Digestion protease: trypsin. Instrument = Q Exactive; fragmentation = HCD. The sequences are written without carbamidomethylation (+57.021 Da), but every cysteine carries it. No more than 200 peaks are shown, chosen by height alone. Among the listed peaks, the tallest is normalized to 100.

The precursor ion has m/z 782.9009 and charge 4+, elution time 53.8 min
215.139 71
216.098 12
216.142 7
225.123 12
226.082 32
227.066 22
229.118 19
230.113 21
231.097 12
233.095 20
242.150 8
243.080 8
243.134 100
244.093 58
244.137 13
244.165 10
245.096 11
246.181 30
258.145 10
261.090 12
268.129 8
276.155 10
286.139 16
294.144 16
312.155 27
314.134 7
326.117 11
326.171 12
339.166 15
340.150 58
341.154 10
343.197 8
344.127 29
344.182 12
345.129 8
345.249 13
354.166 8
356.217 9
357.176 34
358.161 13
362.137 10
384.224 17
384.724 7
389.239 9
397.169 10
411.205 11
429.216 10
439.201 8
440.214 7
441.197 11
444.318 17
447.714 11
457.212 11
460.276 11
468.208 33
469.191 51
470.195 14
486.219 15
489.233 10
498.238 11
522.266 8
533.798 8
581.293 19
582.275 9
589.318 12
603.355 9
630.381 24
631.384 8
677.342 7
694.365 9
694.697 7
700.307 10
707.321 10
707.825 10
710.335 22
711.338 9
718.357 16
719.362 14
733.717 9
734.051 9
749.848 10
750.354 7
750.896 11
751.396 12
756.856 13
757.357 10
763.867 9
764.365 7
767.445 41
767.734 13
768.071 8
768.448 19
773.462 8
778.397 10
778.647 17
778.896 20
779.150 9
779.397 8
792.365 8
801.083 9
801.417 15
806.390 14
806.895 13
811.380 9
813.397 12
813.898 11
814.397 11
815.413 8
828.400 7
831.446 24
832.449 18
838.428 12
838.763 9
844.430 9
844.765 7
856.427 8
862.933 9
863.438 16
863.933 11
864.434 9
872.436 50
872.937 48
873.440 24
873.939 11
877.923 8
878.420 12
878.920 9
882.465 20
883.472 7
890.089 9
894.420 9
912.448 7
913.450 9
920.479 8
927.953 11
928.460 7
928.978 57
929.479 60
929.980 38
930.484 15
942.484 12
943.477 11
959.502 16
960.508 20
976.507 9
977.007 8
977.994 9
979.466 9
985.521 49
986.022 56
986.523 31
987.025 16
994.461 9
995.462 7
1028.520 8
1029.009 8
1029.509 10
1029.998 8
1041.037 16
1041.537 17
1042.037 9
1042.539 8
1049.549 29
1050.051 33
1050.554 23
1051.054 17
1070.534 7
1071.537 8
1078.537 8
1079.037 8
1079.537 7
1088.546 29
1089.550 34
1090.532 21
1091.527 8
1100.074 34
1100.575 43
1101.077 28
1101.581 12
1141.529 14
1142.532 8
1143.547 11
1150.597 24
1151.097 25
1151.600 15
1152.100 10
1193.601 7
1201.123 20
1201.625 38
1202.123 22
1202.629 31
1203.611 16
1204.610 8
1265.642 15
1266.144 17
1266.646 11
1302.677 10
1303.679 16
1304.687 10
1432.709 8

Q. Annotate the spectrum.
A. 215.14 int(LE-CO), 216.10 a2, 216.14 int(LE-CO)+i, 225.12 int(LE-H2O), 226.08 b2-H2O, 227.07 b2-NH3, 229.12 int(DL), 230.11 int(TQ), 231.10 int(ET), 242.15 int(QL), 243.13 int(LE), 244.09 b2, 244.14 int(LE)+i, 245.10 b2+i, 246.18 y2, 268.13 int(GEV-H2O), 286.14 int(GEV), 326.17 int(LET-H2O), 339.17 b3-H2O, 340.15 b3-NH3, 341.15 b3-NH3+i, 343.20 int(TQL), 344.18 int(LET), 345.25 y3, 356.22 int(LEL), 357.18 b3, 358.16 int(DLE), 384.22 y7(2+), 384.72 y7(2+)+i, 444.32 y4, 468.21 b4-H2O, 469.19 b4-NH3, 470.20 b4-NH3+i, 486.22 b4, 533.80 y10(2+), 581.29 b5-H2O, 582.28 b5-NH3, 630.38 y6, 631.38 y6+i, 710.34 b6-H2O, 711.34 b6-H2O+i, 733.72 y19(3+), 734.05 y19(3+)+i, 750.90 y13(2+), 751.40 y13(2+)+i, 767.45 y7, 768.45 y7+i, 778.40 p-H2O(4+), 778.65 p-NH3(4+), 778.90 p-NH3(4+)+i, 779.15 p-NH3(4+)+2i, 779.40 p-NH3(4+)+3i, 801.08 y21(3+), 801.42 y21(3+)+i, 811.38 b7-H2O, 815.41 y14(2+), 863.44 y15-H2O(2+), 863.93 y15-H2O(2+)+i, 864.43 y15-H2O(2+)+2i, 872.44 y15(2+), 872.94 y15(2+)+i, 873.44 y15(2+)+2i, 873.94 y15(2+)+3i, 882.47 y8, 883.47 y8+i, 928.98 y16(2+), 929.48 y16(2+)+i, 929.98 y16(2+)+2i, 930.48 y16(2+)+3i, 976.51 y17-H2O(2+), 977.01 y17-H2O(2+)+i, 985.52 y17(2+), 986.02 y17(2+)+i, 986.52 y17(2+)+2i, 987.03 y17(2+)+3i, 1041.04 y18-NH3(2+), 1041.54 y18-NH3(2+)+i, 1042.04 y18-NH3(2+)+2i, 1042.54 y18-NH3(2+)+3i, 1049.55 y18(2+), 1050.05 y18(2+)+i, 1050.55 y18(2+)+2i, 1051.05 y18(2+)+3i, 1100.07 y19(2+), 1100.58 y19(2+)+i, 1101.08 y19(2+)+2i, 1101.58 y19(2+)+3i, 1141.53 b10-H2O, 1142.53 b10-H2O+i, 1150.60 y20(2+), 1151.10 y20(2+)+i, 1151.60 y20(2+)+2i, 1152.10 y20(2+)+3i, 1201.12 y21(2+), 1265.64 y22(2+), 1266.14 y22(2+)+i, 1266.65 y22(2+)+2i

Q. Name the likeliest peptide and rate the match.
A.
1. QDLELETTTQLINEYRDALDHGEVVVK: confident
Looks chimeric with: EMTLEQLEEALEK, charge 2, m/z 781.88; its peaks: 261.09 b2, 276.16 y2, 362.14 b3, 389.24 y3, 460.28 y4, 589.32 y5, 718.36 y6, 831.45 y7, 959.50 y8, 1088.55 y9, 1201.63 y10, 1302.68 y11